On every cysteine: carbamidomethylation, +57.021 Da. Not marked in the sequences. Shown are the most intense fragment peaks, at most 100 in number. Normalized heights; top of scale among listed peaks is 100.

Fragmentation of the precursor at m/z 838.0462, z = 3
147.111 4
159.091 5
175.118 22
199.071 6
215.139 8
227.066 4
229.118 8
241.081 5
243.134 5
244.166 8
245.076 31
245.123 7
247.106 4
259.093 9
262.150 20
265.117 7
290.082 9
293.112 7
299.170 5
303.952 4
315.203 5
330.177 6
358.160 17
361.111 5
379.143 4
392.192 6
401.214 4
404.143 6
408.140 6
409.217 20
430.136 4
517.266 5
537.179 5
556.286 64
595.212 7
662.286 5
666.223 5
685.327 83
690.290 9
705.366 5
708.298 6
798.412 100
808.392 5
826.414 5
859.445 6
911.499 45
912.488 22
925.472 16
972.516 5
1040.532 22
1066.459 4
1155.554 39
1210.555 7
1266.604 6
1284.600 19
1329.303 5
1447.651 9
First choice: FACESIVEEYEDELIEFFSR, 99%
Mods: only the fixed ones; Elemental formula: C113H162N24O39S; Bond coverage: 14 of 19; Species: Homo sapiens
Peak labels: {"175.12": "y1+", "215.14": "internal-EL-CO", "227.07": "internal-ED-H2O", "229.12": "internal-VE", "241.08": "internal-EE-H2O", "243.13": "internal-EL", "245.08": "internal-ED", "245.12": "y2-NH3+", "259.09": "internal-EE", "262.15": "y2+", "265.12": "internal-EY-CO", "293.11": "internal-EY", "358.16": "internal-VEE", "379.14": "b3+", "392.19": "y3-NH3+", "408.14": "internal-YED", "409.22": "y3+", "537.18": "internal-EYED", "556.29": "y4+", "595.21": "b5+", "685.33": "y5+", "690.29": "b6-H2O+", "708.30": "b6+", "798.41": "y6+", "911.50": "y7+", "1040.53": "y8+", "1155.55": "y9+", "1266.60": "y10-H2O+", "1284.60": "y10+", "1447.65": "y11+"}

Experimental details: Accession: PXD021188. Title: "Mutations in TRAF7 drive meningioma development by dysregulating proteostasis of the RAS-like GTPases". This one is from Homo sapiens. Sample conditions: material: primary meningeal cells; extract: tryptic digest, total proteome. The proteins underwent trypsin digestion. For these measurements the instrument was Q Exactive HF.